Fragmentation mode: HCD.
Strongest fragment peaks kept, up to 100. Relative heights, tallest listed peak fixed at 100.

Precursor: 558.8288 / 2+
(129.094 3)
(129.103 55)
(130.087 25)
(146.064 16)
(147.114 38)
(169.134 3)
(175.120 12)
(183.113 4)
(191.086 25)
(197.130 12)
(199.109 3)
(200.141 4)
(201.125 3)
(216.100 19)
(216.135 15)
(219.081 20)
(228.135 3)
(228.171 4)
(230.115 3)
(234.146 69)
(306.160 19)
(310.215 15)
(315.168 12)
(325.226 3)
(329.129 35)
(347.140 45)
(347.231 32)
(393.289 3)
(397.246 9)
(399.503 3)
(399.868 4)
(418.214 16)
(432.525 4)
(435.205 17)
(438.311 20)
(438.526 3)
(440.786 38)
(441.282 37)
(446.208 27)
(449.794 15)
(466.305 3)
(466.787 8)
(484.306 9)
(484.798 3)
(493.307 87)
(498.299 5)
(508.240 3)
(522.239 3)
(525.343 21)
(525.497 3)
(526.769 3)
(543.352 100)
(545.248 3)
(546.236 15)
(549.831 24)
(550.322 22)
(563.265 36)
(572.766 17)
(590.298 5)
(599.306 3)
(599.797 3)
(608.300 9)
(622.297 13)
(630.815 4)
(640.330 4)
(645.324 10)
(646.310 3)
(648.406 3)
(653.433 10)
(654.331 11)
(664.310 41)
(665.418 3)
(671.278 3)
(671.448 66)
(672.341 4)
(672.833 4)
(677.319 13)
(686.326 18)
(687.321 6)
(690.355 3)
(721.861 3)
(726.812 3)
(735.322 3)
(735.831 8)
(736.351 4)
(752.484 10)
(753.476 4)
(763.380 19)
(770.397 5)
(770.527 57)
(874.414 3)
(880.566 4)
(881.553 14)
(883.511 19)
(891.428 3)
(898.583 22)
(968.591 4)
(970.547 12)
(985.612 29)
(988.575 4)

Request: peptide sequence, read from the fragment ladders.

With m/z 558.8288 and charge 2+, the precursor has a neutral mass of 1115.643 Da.

y series (read from the C-terminus; start 19.018, water plus a proton):
y1 147.114: +128.096 = K
y2 234.146: +87.032 = S
y3 347.231: +113.085 = L/I
y5 543.352: +196.121 = possibly P + V
y6 671.448: +128.096 = K
y8 898.583: +227.135 = possibly A + R, or L/I + N, or Q + V
y9 985.612: +87.029 = S
Gap between the last y ion and the whole peptide (MH+): 131.04 = M

Series: b; read from: N-terminus; start: a proton (1.007):
b2 219.081: +218.074 = possibly A + M(+15.99), or M + S
b3 347.140: +128.059 = Q
b4 446.208: +99.068 = V
b? 883.511: +437.303 = unidentified residues
b? 970.547: +87.036 = S
How far from the last b ion to MH+ minus water? 128.09 = K

That gives MSQVK[196.121]LSK; these steps do not settle the rest. L stands for leucine or isoleucine, which have the same mass.

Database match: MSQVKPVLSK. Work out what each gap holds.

Gap 196.121 -> PV (196.121)
Calculated mass 1115.637 Da; observed 1115.643 Da.

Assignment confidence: secure
Marked peaks: y1 = 147.114; y2 = 234.146; y3 = 347.231; y5 = 543.352; y6 = 671.448; y8 = 898.583; y8^2+ = 449.794; y9 = 985.612; y9^2+ = 493.307; b2 = 219.081; b3 = 347.140; b4 = 446.208; b8 = 883.511; b9 = 970.547; y1-18 = 129.103; y1-17 = 130.087; y2-18 = 216.135; y5-18 = 525.343; y6-18 = 653.433; y8-18 = 880.566; y8-17 = 881.553; y8-18^2+ = 440.786; y8-17^2+ = 441.282; y9-17 = 968.591; y9-18^2+ = 484.306; y9-17^2+ = 484.798; b3-18 = 329.129; b6-17 = 654.331; a2 = 191.086; a4 = 418.214; int(PV-28) = 169.134; int(LS-18) = 183.113; int(PV) = 197.130; int(QV-28) = 200.141; int(LS) = 201.125; int(SQ) = 216.100; int(QV) = 228.135; int(VK) = 228.171; int(PVL) = 310.215; int(SQV) = 315.168; int(VKP) = 325.226; int(PVLS) = 397.246; int(KPVL) = 438.311